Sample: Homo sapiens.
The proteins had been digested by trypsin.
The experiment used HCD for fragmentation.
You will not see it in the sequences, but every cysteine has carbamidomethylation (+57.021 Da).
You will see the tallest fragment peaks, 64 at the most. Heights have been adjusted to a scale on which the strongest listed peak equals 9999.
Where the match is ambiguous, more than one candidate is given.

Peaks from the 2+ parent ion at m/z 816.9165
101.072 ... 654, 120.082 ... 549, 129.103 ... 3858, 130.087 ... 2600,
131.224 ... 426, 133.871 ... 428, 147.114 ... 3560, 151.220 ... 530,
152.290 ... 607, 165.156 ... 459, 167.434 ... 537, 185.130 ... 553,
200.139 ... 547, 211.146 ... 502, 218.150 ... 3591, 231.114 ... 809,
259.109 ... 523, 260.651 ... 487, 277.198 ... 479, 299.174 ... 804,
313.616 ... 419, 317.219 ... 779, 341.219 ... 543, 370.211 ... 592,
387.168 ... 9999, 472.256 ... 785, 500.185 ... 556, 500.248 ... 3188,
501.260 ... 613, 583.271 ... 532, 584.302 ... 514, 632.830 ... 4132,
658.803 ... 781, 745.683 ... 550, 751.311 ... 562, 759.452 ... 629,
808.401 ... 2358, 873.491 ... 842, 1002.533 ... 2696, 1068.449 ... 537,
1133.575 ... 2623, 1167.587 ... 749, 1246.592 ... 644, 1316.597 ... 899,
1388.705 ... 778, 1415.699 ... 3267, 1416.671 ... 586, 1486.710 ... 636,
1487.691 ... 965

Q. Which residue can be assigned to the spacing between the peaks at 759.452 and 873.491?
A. The match is asparagine (N): gap 114.039, residue mass 114.043.

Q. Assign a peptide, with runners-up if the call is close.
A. (pyro)-QFQLMENSRQAVAK
Confidence: near certain
Other contenders: -

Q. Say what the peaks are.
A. immonium Q (101.072), immonium F (120.082), y1-H2O (129.103), y1-NH3 (130.087), y1 (147.114), y2-H2O (200.139), y2 (218.150), a2 (231.114), b2 (259.109), int. QAV (299.174), y3 (317.219), int. QAVA (370.211), b3 (387.168), a4 (472.256), b4 (500.248), b11++ (658.803), y7 (759.452), prec-NH3++ (808.401), y8 (873.491), y9 (1002.533), y10 (1133.575), b11 (1316.597), b12 (1415.699), b13 (1486.710)